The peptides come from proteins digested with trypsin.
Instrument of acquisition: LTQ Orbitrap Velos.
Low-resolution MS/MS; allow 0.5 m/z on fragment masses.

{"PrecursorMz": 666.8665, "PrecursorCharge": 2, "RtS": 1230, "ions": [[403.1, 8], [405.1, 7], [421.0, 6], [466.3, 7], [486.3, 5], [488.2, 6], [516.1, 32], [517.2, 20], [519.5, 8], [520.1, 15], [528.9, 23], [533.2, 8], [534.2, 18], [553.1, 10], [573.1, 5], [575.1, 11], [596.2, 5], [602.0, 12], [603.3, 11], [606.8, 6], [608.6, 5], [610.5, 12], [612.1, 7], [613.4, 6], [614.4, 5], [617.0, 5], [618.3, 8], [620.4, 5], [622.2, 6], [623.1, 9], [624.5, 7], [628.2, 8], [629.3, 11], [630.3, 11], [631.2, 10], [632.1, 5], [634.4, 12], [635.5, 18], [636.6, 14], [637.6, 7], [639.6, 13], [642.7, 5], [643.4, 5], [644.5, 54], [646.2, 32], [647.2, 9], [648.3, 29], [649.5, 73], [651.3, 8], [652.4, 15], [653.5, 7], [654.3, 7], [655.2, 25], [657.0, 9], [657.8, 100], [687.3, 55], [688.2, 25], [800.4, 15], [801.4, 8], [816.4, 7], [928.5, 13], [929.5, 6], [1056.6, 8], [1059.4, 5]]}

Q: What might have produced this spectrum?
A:
- LYQQLGLNEVR (prob. 0.99)

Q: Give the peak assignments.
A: {"p-H2O^2": 657.8, "y6": 687.3, "b5": 646.2, "b4-NH3": 516.1, "y6+i": 688.2, "y9^2": 528.9, "y4": 517.2, "y7": 800.4, "y8": 928.5, "y10^2": 610.5, "y5": 630.3, "b5-NH3": 629.3, "b5+i": 647.2, "b4": 533.2, "a5": 618.3, "y3": 403.1, "y7+i": 801.4, "y9": 1056.6, "b7": 816.4, "b3": 405.1, "y8+i": 929.5, "b9": 1059.4}